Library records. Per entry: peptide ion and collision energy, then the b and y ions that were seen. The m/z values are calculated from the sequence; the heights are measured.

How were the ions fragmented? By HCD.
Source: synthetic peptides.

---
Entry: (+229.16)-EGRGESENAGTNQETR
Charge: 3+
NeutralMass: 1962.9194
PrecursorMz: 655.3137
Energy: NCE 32
moz: [175.119,276.167,286.671,379.703,405.209,423.219,487.741,533.268,544.762,580.281,608.791,647.311,659.315,716.337,748.358,780.366,803.364,805.380,844.887,876.417,895.411,990.460,1206.535]
intensity: [0.200,0.790,0.070,0.170,0.060,0.060,0.240,0.070,0.270,0.170,0.110,0.080,0.140,0.230,0.070,0.250,0.140,0.290,1.000,0.140,0.130,0.190,0.120]
label: ["y1","y2","b3^2","b5^2","y3","b6^2","b7^2","y4","b8^2","b9^2","b10^2","y5","b11^2","b12^2","y6","b13^2","y15^2","y7","b14^2","y8","b15^2","y9","y11"]

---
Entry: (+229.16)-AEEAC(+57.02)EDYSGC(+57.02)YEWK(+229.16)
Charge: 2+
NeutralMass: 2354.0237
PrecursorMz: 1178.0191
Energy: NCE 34
moz: [301.207,376.276,430.250,559.292,562.355,630.330,691.398,790.360,854.461,919.403,1014.492,1034.430,1071.513,1158.545,1197.493,1284.525,1321.608,1341.547,1436.635,1501.577,1565.678,1725.709,1793.683]
intensity: [0.350,0.970,0.590,0.810,1.000,0.410,0.340,0.250,0.210,0.270,0.100,0.990,0.250,0.250,0.170,0.130,0.340,0.070,0.090,0.050,0.060,0.030,0.050]
label: ["b1","y1","b2","b3","y2","b4","y3","b5","y4","b6","y5","b7","y6","y7","b8","b9","y8","b10","y9","b11","y10","y11","b13"]

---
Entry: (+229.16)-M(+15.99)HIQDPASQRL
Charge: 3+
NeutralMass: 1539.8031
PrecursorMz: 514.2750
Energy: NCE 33
moz: [257.636,288.203,314.178,336.195,377.206,378.207,393.709,416.262,435.721,457.738,503.294,514.265,519.766,574.331,627.349,671.383,755.407,786.410,870.434,914.469,1027.553]
intensity: [0.171,0.010,0.105,0.286,0.057,0.209,0.019,0.029,0.419,0.029,0.152,1.000,0.019,0.133,0.114,0.952,0.010,0.190,0.038,0.124,0.010]
label: ["b2^2","y2","b3^2","y6^2","b1","b4^2","y7^2","y3","b5^2","y8^2","y4","b2","b7^2","y5","b3","y6","b4","y7","b5","y8","y9"]

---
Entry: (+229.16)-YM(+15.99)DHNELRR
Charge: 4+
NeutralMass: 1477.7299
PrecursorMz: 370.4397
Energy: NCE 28
moz: [175.119,222.656,275.488,287.177,313.830,344.198,393.234,396.681,412.728,435.547,453.702,470.241,518.224,540.269,543.759,655.296]
intensity: [0.211,1.000,0.368,0.053,0.035,0.597,0.263,0.053,0.421,0.035,0.140,0.175,0.158,0.035,0.018,0.053]
label: ["y1","y3^2","y6^3","y4^2","y7^3","y5^2","b1","b4^2","y6^2","b8^3","b5^2","y7^2","b6^2","b2","y8^2","b3"]

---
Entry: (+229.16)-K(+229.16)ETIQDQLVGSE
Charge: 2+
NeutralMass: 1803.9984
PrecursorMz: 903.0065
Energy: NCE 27
moz: [148.060,235.092,292.114,391.182,504.266,587.348,632.325,651.377,707.919,716.471,757.453,785.964,817.518,829.480,930.602,1058.661,1173.688,1301.747,1414.831]
intensity: [0.020,0.030,0.030,0.050,0.020,0.420,0.020,0.650,1.000,0.020,0.800,0.250,0.020,0.140,0.040,0.030,0.050,0.040,0.040]
label: ["y1","y2","y3","y4","y5","b6^2","y6","b7^2","b8^2","b2","b9^2","b10^2","b3","b11^2","b4","b5","b6","b7","b8"]

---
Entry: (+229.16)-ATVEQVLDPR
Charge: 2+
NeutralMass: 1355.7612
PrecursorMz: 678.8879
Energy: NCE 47
moz: [175.119,272.172,301.207,402.255,501.323,630.366,758.425,857.493]
intensity: [0.730,1.000,0.170,0.230,0.100,0.160,0.100,0.010]
label: ["y1","y2","b1","b2","b3","b4","b5","b6"]

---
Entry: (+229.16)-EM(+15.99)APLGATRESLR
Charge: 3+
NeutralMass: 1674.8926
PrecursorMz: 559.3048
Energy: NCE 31
moz: [175.119,288.203,330.693,359.213,375.235,381.217,416.735,445.246,504.278,506.248,550.315,577.285,585.833,586.818,651.340,659.351,694.856,751.398,844.444,889.485,915.481]
intensity: [1.000,0.060,0.040,0.230,0.260,0.030,0.030,0.080,0.210,0.150,0.350,0.830,0.330,0.130,0.130,0.130,0.180,0.450,0.110,0.030,0.050]
label: ["y1","y2","y5^2","b1","y3","y6^2","y7^2","y8^2","y4","b2","y10^2","b3","y11^2","b9^2","b10^2","y12^2","b11^2","b12^2","b6","y8","b7"]

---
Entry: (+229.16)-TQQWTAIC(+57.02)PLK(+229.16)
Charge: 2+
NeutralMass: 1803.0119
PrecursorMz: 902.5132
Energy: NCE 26
moz: [331.218,376.276,459.276,489.360,586.413,587.335,746.443,773.414,859.527,874.462,930.564,945.499,1031.612,1058.583,1217.691,1218.614,1345.750,1428.751,1473.809]
intensity: [0.240,0.670,0.270,0.030,0.950,0.410,1.000,0.460,0.340,0.400,0.400,0.430,0.460,0.740,0.300,0.610,0.180,0.230,0.140]
label: ["b1","y1","b2","y2","y3","b3","y4","b4","y5","b5","y6","b6","y7","b7","y8","b8","y9","b10","y10"]

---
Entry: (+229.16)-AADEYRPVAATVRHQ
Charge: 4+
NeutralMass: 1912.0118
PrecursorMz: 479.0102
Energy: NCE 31
moz: [147.076,270.156,284.135,301.207,320.680,356.198,372.244,378.888,391.717,433.242,440.236,468.243,476.257,487.271,489.778,516.769,539.305,543.969,566.303,589.655,601.822,616.314,637.341,640.353,649.360,687.864,711.390,713.881,737.399,771.395,782.427,806.913,815.449]
intensity: [0.360,0.060,0.100,0.040,0.210,0.110,0.060,0.020,0.040,0.310,0.310,0.460,0.150,0.480,0.080,0.050,0.440,0.710,0.570,0.910,1.000,0.420,0.730,0.440,0.040,0.230,0.170,0.020,0.060,0.020,0.060,0.060,0.140]
label: ["y1","y4^2","y2","b1","y5^2","y6^2","b2","y10^3","y7^2","y11^3","y3","b6^2","y12^3","b3","y9^2","b7^2","y4","b13^3","b8^2","b14^3","b9^2","b4","b10^2","y5","y11^2","b11^2","y6","y12^2","b12^2","y13^2","y7","y14^2","b13^2"]

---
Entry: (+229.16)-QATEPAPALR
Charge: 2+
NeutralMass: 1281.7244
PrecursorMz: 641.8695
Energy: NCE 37
moz: [175.119,288.203,358.229,429.266,456.293,463.259,527.330,530.314,624.383,659.356,753.425,756.409,827.446,854.473,924.499,925.510,995.536,1108.620]
intensity: [0.670,0.040,0.550,0.260,0.150,0.030,0.030,0.230,1.000,0.860,0.090,0.120,0.550,0.200,0.020,0.380,0.160,0.120]
label: ["y1","y2","b1","b2","y4","y9^2","y5","b3","y6","b4","y7","b5","b6","y8","b7","y9","b8","b9"]